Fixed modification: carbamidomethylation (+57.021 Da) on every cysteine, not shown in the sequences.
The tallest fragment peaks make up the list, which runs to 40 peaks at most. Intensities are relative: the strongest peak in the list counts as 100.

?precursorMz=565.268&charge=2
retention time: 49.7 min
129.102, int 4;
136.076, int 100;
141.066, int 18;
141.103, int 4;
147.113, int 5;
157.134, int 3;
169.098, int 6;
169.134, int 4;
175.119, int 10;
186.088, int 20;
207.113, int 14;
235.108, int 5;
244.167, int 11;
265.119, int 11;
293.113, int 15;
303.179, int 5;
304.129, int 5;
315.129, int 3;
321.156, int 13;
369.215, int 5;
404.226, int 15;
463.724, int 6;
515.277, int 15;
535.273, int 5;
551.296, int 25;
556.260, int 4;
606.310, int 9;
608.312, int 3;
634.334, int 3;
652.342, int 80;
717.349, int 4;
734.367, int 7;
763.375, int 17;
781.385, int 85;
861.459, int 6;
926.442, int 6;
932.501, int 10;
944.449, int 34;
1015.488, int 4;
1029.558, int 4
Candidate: GGAYETFTQR, probability 99%
Elemental formula: C49H72N14O17 | Calculated mass: 1128.5200 Da | Explained intensity: 76% | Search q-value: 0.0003 | From protein: BPTI/Kunitz inhibitor domain-containing protein (RvY_13652-1, A0A1D1VNL6) | Position in protein: 847-856 | Species: Ramazzottius varieornatus | Measured neutral mass: 1128.521 Da
Ions assigned:
  136.076 immonium Y
  781.385 y6
  652.342 y5
  944.449 y7
  551.296 y4
  186.088 b3
  763.375 y6-H2O
  404.226 y3
  293.113 internal YE
  207.113 internal AY-CO
  265.119 internal YE-CO
  175.119 y1
  926.442 y7-H2O
  463.724 y7-H2O²⁺
  235.108 internal AY
  303.179 y2
  1015.488 y8
  556.260 parent-H2O²⁺
  634.334 y5-H2O

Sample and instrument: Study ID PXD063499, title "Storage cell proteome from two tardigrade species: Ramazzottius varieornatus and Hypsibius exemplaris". Species in the dataset: Ramazzottius varieornatus and Hypsibius exemplaris. Recorded for this sample: material: storage cells; treatment: starved 48 h. The proteins had been digested by trypsin. The peptide ions were fragmented by HCD; the mass spectrometer was Orbitrap Exploris 480.